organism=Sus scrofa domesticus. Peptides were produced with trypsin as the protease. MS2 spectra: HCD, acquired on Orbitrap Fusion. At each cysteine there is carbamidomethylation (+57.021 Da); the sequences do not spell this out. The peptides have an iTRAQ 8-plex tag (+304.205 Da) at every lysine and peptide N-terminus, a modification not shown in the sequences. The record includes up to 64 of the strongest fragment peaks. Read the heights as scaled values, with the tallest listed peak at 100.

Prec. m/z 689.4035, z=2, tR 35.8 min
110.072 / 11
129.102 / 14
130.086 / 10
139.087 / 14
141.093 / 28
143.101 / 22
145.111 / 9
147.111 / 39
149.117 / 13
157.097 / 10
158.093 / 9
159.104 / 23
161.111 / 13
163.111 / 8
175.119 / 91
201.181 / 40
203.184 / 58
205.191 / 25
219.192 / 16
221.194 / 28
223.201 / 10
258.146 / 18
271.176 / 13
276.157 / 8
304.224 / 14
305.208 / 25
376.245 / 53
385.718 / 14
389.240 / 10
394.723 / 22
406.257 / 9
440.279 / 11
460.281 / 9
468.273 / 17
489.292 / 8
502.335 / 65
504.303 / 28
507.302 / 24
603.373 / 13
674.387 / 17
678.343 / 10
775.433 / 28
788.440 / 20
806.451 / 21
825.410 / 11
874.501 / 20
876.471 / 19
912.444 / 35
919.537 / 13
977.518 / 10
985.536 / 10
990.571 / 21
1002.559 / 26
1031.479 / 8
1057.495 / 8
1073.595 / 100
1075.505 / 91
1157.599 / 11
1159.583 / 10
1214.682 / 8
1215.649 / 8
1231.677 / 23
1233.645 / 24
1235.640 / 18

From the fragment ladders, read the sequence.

Taking the precursor at m/z 689.4035 with its charge of 2+, we get a neutral mass of 1376.792 Da.

Beginning at water plus a proton (19.018), read the y ions from the C-terminus:
y1 175.119: +156.101 = R
y? 502.335: +327.216 = an unassigned stretch
y? 674.387: +172.052 = a gap that may be D + G (this step gives no order)
y? 775.433: +101.046 = T
y? 874.501: +99.068 = V
y? 1002.559: +128.058 = Q
The whole peptide (MH+) lies 375.24 above the last y ion, matching A with the terminal +304.21

Series: b; read from: N-terminus; start: a proton (1.007):
b1 376.245: +375.238 = A with the terminal +304.21
b2 504.303: +128.058 = Q
b3 603.373: +99.070 = V
b? 876.471: +273.098 = a gap that may be C(+57.02) + L/I, or S + W (this step gives no order)
b? 977.518: +101.047 = T
Step from the final b ion to the whole peptide (MH+ - H2O): 382.27 = an unassigned stretch

The complement of y 175.119 lies 226.17 from b 977.518: a gap consistent with L/I + L/I

What the steps support is AQVT(172.052 Da)T(226.17 Da)R; they leave the rest open.

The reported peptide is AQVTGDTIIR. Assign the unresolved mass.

Gap 172.052 -> GD (172.048)
Gap 226.17 -> II (226.168)
Whole peptide: calculated 1376.793 Da, measured 1376.792.

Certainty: almost certain
Peak labels: 175.119 (y1), 502.335 (y4), 674.387 (y6), 775.433 (y7), 874.501 (y8), 1002.559 (y9), 376.245 (b1), 504.303 (b2), 603.373 (b3), 876.471 (b6), 977.518 (b7), 158.093 (y1-NH3), 271.176 (y2-NH3), 985.536 (y9-NH3), 1073.595 (b8-NH3), 258.146 (int(VTG))